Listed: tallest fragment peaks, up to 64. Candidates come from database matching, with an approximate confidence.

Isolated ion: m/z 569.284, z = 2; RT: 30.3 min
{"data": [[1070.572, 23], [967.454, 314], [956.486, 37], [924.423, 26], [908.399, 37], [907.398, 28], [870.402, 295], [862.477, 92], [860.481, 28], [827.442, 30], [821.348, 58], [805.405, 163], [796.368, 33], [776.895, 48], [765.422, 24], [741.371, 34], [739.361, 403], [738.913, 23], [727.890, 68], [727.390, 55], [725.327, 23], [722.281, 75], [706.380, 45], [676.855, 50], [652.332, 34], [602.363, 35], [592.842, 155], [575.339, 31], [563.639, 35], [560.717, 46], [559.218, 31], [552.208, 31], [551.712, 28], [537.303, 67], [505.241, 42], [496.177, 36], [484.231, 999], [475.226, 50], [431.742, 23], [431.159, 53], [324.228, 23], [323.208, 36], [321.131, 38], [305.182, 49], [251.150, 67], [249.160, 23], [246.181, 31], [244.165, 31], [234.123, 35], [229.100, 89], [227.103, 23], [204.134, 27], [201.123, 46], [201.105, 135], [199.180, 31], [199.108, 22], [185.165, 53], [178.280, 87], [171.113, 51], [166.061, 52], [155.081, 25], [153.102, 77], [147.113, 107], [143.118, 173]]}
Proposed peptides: {"GLPMSDQYVK": "very high"}
Modified residues: none
Chemical formula: C50H80N12O16S
Calculated monoisotopic mass: 1136.5536 Da
Backbone bonds with an ion: 7 of 9
Protein's organism: Homo sapiens
Fragment matches:
m/z 484.231: y8(2+)
m/z 739.361: y6
m/z 967.454: y8
m/z 870.402: y7
m/z 143.118: a2
m/z 201.105: internal PM-28
m/z 147.113: y1
m/z 229.100: internal PM
m/z 153.102: b2-18
m/z 722.281: internal PMSDQY
m/z 537.303: y4
m/z 431.159: internal PMSD
m/z 171.113: b2
m/z 475.226: y8-18(2+)
m/z 652.332: y5
m/z 246.181: y2
m/z 559.218: internal PMSDQ

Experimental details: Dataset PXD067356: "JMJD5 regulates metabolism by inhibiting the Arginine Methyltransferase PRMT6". The study covers Homo sapiens and Mus musculus. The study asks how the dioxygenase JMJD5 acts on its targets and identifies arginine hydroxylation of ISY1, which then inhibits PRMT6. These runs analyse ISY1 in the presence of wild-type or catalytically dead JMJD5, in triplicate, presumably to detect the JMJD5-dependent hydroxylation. Sample details: genotype: JMJD5 wild type. Proteins were digested with trypsin. Data were collected with HCD fragmentation on Orbitrap Fusion Lumos.